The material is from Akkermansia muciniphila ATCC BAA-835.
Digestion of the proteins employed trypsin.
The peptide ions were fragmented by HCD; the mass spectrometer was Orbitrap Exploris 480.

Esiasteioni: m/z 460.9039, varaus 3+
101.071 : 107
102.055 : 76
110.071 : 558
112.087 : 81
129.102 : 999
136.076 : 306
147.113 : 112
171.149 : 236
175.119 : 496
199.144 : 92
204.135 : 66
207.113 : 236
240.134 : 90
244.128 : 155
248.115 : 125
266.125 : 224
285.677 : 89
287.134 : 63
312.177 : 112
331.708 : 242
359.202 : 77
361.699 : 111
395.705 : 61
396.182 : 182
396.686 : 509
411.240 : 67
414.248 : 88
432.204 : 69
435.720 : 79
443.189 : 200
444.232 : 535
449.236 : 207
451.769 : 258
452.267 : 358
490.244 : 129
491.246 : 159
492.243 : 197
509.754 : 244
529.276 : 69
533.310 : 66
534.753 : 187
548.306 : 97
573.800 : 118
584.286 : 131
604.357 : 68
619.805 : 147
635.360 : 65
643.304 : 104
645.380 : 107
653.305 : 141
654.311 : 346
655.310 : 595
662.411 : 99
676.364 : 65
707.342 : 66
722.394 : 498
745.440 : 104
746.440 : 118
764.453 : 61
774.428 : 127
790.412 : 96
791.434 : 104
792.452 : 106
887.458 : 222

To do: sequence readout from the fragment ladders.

Precursor (3+) at m/z 460.9039: neutral mass 1379.690 Da.

From a start of water plus a proton (19.018), the y ions read from the C-terminal end:
y1 175.119: +156.101 = R
y2 312.177: +137.058 = H
y3 449.236: +137.059 = H
y4 548.306: +99.070 = V
y5 676.364: +128.058 = Q
y6 790.412: +114.048 = N
y7 887.458: +97.046 = P
End of the y ladder to MH+: 493.24 = unidentified residues

These steps get as far as <493.24>PNQVHHR, leaving the gaps open.

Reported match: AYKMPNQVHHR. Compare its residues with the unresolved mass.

AYKM accounts for the 493.24 gap (calc. 493.236).
Peptide mass: 1379.688 Da (calculated).

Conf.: 99%
Annotation:
| m/z | ion |
|---|---|
| 101.071 | Imm-Q |
| 110.071 | Imm-H |
| 112.087 | Imm-R-NH3 |
| 136.076 | Imm-Y |
| 175.119 | y1 |
| 207.113 | a2 |
| 312.177 | y2 |
| 395.705 | y6++ |
| 432.204 | y3-NH3 |
| 435.720 | y7-NH3++ |
| 444.232 | y7++ |
| 449.236 | y3 |
| 509.754 | y8++ |
| 548.306 | y4 |
| 573.800 | y9++ |
| 676.364 | y5 |
| 790.412 | y6 |
| 887.458 | y7 |
Probable second peptide in the scan: GAHYMSPR, charge 2, m/z 459.72; its peaks: b3 266.125, y3 359.202, y4 490.244, y5 653.305